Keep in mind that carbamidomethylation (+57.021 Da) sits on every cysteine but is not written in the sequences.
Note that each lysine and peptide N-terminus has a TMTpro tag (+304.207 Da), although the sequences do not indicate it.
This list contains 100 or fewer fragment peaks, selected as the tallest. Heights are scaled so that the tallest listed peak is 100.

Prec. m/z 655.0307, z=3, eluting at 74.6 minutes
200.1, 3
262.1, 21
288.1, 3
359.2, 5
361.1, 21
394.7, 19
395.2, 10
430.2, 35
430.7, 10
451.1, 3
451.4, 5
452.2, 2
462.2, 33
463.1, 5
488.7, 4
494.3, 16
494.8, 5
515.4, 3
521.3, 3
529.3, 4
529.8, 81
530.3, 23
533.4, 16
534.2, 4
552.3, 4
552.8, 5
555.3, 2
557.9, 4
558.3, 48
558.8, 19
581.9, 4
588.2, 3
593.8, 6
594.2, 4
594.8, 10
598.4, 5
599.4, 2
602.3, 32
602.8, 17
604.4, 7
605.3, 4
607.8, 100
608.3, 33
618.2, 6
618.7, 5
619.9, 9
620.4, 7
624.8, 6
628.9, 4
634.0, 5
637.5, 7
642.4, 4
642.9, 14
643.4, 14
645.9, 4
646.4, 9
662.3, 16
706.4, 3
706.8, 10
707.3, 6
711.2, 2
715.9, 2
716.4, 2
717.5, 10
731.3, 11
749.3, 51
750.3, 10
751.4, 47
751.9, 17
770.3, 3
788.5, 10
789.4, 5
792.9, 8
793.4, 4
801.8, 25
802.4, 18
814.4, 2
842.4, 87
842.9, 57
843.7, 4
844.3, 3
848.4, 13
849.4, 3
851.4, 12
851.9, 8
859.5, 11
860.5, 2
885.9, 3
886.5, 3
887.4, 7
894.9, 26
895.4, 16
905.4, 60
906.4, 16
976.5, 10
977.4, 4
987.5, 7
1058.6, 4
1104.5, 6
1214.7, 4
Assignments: 262.1: y2+ +SR; 361.1: y3+ +V; 462.2: y4+ +T; 533.4: y5+ +A; 662.3: y6+ +E; 749.3: y7+ +S; 848.4: y8+ +V; 905.4: y9+ +G; 976.5: y10+ +A; 488.7: y10++; 1104.5: y11+ +Q; 552.8: y11++; 588.2: y12++ +A; 604.4: b3+ +LAD; 717.5: b4+ +I; 788.5: b5+ +A; 394.7: b5++; 859.5: b6+ +A; 430.2: b6++; 987.5: b7+ +Q; 494.3: b7++; 1058.6: b8+ +A; 529.8: b8++; 558.3: b9++ +G; 1214.7: b10+ +V; 607.8: b10++; 715.9: b12++ +SE; 751.4: b13++ +A; 801.8: b14++ +T; 851.4: b15++ +V; 894.9: b16++ +S; 515.4: y5-H2O+; 731.3: y7-H2O+; 706.8: b12-H2O++; 842.4: b15-H2O++; 463.1: y4+ iso1; 534.2: y5+ iso1; 750.3: y7+ iso1; 789.4: b5+ iso1; 849.4: y8+ iso1; 860.5: b6+ iso1; 906.4: y9+ iso1; 977.4: y10+ iso1
Possible sequences:
1. LADIAAQAGVSEATVSR - 99%
Elemental formula: C77[13C]7H144N22[15N]2O29; Calculated monoisotopic mass: 1962.0707 Da; Matched intensity: 65%; Backbone bonds with an ion: 14 of 16; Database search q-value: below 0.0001; Measured neutral mass: 1962.070 Da

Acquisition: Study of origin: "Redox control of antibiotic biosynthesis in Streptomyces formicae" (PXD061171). The biological source of the sample is Streptomyces formicae. The peptides result from digestion with trypsin. Spectra were recorded on Orbitrap Eclipse using CID fragmentation. Expect fragment mass errors of up to 0.5 m/z.